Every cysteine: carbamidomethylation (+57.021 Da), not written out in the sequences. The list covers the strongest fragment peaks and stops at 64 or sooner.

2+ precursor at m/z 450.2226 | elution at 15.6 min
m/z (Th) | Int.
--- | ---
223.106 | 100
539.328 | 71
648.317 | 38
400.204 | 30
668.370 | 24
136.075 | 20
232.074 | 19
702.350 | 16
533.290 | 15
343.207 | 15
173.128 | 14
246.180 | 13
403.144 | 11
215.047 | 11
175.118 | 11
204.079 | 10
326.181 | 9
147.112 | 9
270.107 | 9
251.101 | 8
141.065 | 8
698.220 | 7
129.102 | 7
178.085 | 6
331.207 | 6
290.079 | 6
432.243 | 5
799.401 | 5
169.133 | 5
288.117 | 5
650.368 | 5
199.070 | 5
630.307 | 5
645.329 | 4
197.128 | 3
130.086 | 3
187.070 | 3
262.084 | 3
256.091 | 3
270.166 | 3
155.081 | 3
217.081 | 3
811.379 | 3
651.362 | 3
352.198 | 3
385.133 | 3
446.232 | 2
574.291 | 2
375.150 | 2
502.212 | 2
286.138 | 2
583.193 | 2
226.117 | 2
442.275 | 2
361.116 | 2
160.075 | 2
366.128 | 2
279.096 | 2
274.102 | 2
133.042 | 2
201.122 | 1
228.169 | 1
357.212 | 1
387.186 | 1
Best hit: ACEPVPAR (confident)
Modifications: only the fixed ones
Calculated mass: 898.4331 Da
Error: -2.7 ppm
Explained intensity: 28%
Cleavages seen: 5 of 7
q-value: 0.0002
Source protein: Titin (Ttn, A2ASS6)
Taxon: Mus musculus
Precursor neutral mass: 898.431 Da
Peak assignments:
ion	m/z
y1	175.118
y3	343.207
y4	442.275
y5	539.328
y5²⁺	270.166
y6	668.370
b2	232.074
b3	361.116
y3-NH3	326.181
y7-NH3	811.379
a2	204.079
C(cam) immonium	133.042
Likely also present: SYDTGEVK/2 at m/z 449.71, with y1 147.112, y2 246.180, b2 251.101, b3 366.128, y4 432.243, y5 533.290, y6 648.317

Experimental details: The biological source of the sample is Mus musculus. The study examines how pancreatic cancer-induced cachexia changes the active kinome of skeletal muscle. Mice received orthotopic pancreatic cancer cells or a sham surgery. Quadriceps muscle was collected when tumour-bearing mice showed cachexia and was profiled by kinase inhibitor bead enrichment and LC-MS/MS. Experimental condition: strain: C57BL/6J; material: quadriceps muscle; extract: multiplexed kinase inhibitor bead enrichment. The proteins were cleaved with trypsin. Setup: Q Exactive HF, HCD.